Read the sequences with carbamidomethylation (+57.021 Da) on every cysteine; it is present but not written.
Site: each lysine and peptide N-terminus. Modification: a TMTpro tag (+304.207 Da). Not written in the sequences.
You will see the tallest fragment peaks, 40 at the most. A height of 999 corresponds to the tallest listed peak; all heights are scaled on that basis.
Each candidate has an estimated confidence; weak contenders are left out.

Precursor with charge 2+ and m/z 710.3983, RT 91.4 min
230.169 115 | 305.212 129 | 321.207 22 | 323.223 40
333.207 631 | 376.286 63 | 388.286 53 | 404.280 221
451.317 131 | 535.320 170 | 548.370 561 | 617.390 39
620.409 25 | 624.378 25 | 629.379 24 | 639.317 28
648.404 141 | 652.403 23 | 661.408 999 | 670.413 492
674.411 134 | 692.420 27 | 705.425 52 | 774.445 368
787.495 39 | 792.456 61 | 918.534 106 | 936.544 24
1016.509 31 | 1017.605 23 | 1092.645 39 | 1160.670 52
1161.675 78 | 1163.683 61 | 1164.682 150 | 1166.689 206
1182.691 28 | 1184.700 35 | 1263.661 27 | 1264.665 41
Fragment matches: 451.317 = y1 +K, 548.370 = y2 +P, 1016.509 = y6, 404.280 = b1 +V, 535.320 = b2 +M, 648.404 = b3 +I, 705.425 = b4 +G, 617.390 = y3-H3PO4, 674.411 = y4-H3PO4, 787.495 = y5-H3PO4, 918.534 = y6-H3PO4, 774.445 = b5-H3PO4, 376.286 = a1, 620.409 = a3, 661.408 = precursor-H3PO4++, 305.212 = intact tag
Possible sequences: {"VMIGS[Phospho]PK": 0.99}
Elemental formula: C48[13C]14H109N10[15N]4O18PS
Bond coverage: 6 of 6
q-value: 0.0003
Neutral mass: 1418.782 Da
Order taken from the database: none

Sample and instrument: Recorded for this sample: fraction: 6. Proteolysis: trypsin. Which fragmentation method? HCD.